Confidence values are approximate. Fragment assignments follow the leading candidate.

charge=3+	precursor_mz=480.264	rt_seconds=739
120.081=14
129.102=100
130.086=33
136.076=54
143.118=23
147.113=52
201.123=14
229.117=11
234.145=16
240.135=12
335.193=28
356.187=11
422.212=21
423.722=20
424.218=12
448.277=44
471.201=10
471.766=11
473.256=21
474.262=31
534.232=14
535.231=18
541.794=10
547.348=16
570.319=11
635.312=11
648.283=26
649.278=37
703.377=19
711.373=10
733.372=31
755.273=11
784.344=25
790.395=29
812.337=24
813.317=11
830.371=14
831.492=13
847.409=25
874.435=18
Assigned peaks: 147.11 = y(1) +K, 234.15 = y(2) +S, 335.19 = y(3) +T, 448.28 = y(4) +I, 547.35 = y(5) +V, 541.79 = y(9)^2, 129.10 = y(1)-H2O, 130.09 = y(1)-NH3, 240.14 = b(2)-H2O, 711.37 = b(6)-H2O, 356.19 = b(6)-H2O^2, 874.44 = b(7)-H2O, 474.26 = prec-H2O^3, 136.08 = Imm-Y
Peptide matches:
1. EKVKEDYVITSK [99%]
Modifications: none
Elemental formula: C64H107N15O22
Matched intensity: 48%
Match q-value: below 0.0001
Protein match: Tyrosine--tRNA ligase (tyrS, F0RE61)
Protein positions: 397-408
Organism: Cellulophaga lytica
Measured neutral mass: 1437.770 Da
Stretches of unproven order: E1-V3, K4-Y7

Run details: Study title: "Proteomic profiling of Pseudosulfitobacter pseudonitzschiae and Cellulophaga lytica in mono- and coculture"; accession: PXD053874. The study's record names Cellulophaga lytica and Pseudosulfitobacter pseudonitzschiae. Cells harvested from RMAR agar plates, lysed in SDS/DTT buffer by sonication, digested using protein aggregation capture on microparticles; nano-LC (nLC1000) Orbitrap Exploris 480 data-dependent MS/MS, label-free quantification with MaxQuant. Experimental condition: material: cells from agar colonies; medium: RMAR agar (1.2% agar). Peptides were generated by digestion with trypsin. Which instrument and fragmentation? Orbitrap Exploris 480 and HCD.